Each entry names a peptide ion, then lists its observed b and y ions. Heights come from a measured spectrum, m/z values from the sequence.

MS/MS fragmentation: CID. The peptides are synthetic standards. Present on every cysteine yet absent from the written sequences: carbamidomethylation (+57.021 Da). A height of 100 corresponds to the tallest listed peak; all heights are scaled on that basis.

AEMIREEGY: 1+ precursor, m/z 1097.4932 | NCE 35
[
332.127;3 = b3,
445.212;2 = b4,
601.313;20 = b5,
653.289;7 = y5,
730.355;17 = b6,
766.373;5 = y6,
859.398;85 = b7,
897.413;100 = y7,
916.419;13 = b8,
1026.456;1 = y8
]

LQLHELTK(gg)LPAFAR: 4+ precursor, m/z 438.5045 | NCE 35
[
175.119;2 = y1,
197.116;2 = y3²⁺,
242.150;16 = b2,
246.156;6 = y2,
246.650;2 = b4²⁺,
281.161;60 = y5²⁺,
311.171;4 = b5²⁺,
337.703;3 = y6²⁺,
355.234;3 = b3,
359.873;1 = b8³⁺,
367.713;4 = b6²⁺,
393.224;43 = y3,
397.568;85 = b9³⁺,
418.237;5 = b7²⁺,
420.575;5 = y10³⁺,
429.919;21 = b10³⁺,
453.598;7 = b11³⁺,
458.772;4 = y7²⁺,
464.262;14 = y4,
466.261;9 = y11³⁺,
492.293;6 = b4,
502.621;5 = b12³⁺,
503.956;64 = y12³⁺,
509.296;16 = y8²⁺,
539.306;17 = b8²⁺,
546.642;17 = y13³⁺,
561.314;100 = y5,
565.838;6 = y9²⁺,
595.848;10 = b9²⁺,
621.336;3 = b5,
630.359;2 = y10²⁺,
674.398;3 = y6,
734.420;2 = b6,
835.467;3 = b7
]

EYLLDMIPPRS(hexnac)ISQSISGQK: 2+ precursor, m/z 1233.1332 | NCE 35
[
406.197;1 = b3,
419.225;12 = y4,
519.281;4 = b4,
532.309;3 = y5,
619.341;8 = y6,
634.308;1 = b5,
697.368;1 = y11²⁺,
747.400;16 = y7,
765.349;30 = b6,
794.420;13 = y13²⁺,
834.432;10 = y8,
850.963;7 = y14²⁺,
859.937;4 = b13²⁺,
878.433;28 = b7,
916.483;39 = y15²⁺,
947.516;1 = y9,
967.482;3 = b15²⁺,
975.486;3 = b8,
1024.024;2 = b16²⁺,
1030.538;16 = y17²⁺,
1067.540;20 = b17²⁺,
1072.538;6 = b9,
1168.612;11 = y19²⁺,
1393.728;1 = y11,
1490.781;7 = y12,
1587.834;100 = y13,
1700.918;5 = y14,
1933.958;2 = b15
]

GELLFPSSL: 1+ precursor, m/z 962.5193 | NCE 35
[
300.155;4 = b3,
403.219;100 = y4,
413.239;5 = b4,
550.287;39 = y5,
560.308;49 = b5,
657.361;7 = b6,
663.371;5 = y6,
744.393;9 = b7,
776.455;6 = y7,
831.425;34 = b8
]

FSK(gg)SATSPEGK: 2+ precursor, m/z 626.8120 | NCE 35
[
204.134;10 = y2,
235.108;2 = b2,
333.177;2 = y3,
412.201;6 = b7²⁺,
430.230;47 = y4,
477.246;31 = b3,
509.762;79 = y9²⁺,
517.262;36 = y5,
525.249;2 = b9²⁺,
553.759;27 = b10²⁺,
564.278;11 = b4,
618.309;83 = y6,
635.315;5 = b5,
689.346;36 = y7,
736.362;15 = b6,
776.378;100 = y8,
823.394;23 = b7,
920.447;1 = b8,
1018.516;9 = y9,
1049.490;12 = b9,
1105.548;1 = y10,
1106.511;3 = b10
]

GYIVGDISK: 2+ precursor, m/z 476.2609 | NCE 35
[
147.113;2 = y1,
221.092;24 = b2,
231.632;5 = y4²⁺,
234.145;7 = y2,
334.176;49 = b3,
347.229;5 = y3,
366.219;19 = y7²⁺,
433.245;40 = b4,
447.750;5 = y8²⁺,
462.256;7 = y4,
490.266;3 = b5,
519.277;82 = y5,
605.293;3 = b6,
618.346;100 = y6,
718.377;9 = b7,
731.430;53 = y7,
805.409;4 = b8
]

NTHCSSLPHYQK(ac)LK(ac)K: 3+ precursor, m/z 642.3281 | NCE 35
[
317.218;10 = y2,
353.157;5 = b3,
430.302;5 = y3,
446.269;5 = y6²⁺,
513.187;8 = b4,
514.798;5 = y7²⁺,
517.727;10 = b9²⁺,
563.324;25 = y8²⁺,
599.259;10 = b10²⁺,
600.408;10 = y4,
619.866;5 = y9²⁺,
663.382;10 = y10²⁺,
706.898;38 = y11²⁺,
728.466;10 = y5,
748.341;5 = b12²⁺,
786.914;100 = y12²⁺,
800.336;10 = b7,
804.883;8 = b13²⁺,
855.443;53 = y13²⁺,
889.936;10 = b14²⁺,
891.530;23 = y6,
1028.589;3 = y7,
1125.641;8 = y8
]

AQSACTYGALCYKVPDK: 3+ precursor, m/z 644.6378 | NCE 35
[
200.103;3 = b2,
359.193;1 = y3,
575.800;2 = y10²⁺,
657.332;1 = y11²⁺,
707.855;3 = y12²⁺,
787.871;11 = y13²⁺,
823.389;11 = y14²⁺,
866.905;100 = y15²⁺,
893.400;2 = b16²⁺
]

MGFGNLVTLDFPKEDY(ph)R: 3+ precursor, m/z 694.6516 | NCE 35
[
336.138;6 = b3,
393.159;1 = b4,
395.660;2 = y5²⁺,
418.149;24 = y2,
444.187;4 = y6²⁺,
507.202;2 = b5,
517.721;17 = y7²⁺,
533.176;1 = y3,
575.234;9 = y8²⁺,
620.286;5 = b6,
631.776;31 = y9²⁺,
662.218;4 = y4,
682.300;42 = y10²⁺,
719.354;2 = b7,
731.834;39 = y11²⁺,
775.390;1 = b14²⁺,
788.376;24 = y12²⁺,
790.313;1 = y5,
820.402;1 = b8,
832.903;22 = b15²⁺,
845.398;14 = y13²⁺,
873.909;77 = y14²⁺,
887.366;4 = y6,
933.486;1 = b9,
947.443;51 = y15²⁺,
975.953;100 = y16²⁺,
1034.434;4 = y7,
1048.513;5 = b10
]

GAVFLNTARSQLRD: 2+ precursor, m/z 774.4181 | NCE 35
[
228.134;2 = b3,
290.146;1 = y2,
375.203;5 = b4,
403.230;2 = y3,
473.757;3 = y8²⁺,
488.287;4 = b5,
530.778;1 = y9²⁺,
531.289;4 = y4,
587.320;3 = y10²⁺,
618.321;16 = y5,
660.855;7 = y11²⁺,
703.377;2 = b7,
707.899;100 = b13²⁺,
710.389;3 = y12²⁺,
745.907;2 = y13²⁺,
930.516;15 = b9,
946.506;2 = y8,
1017.548;3 = b10,
1145.606;8 = b11,
1258.690;6 = b12
]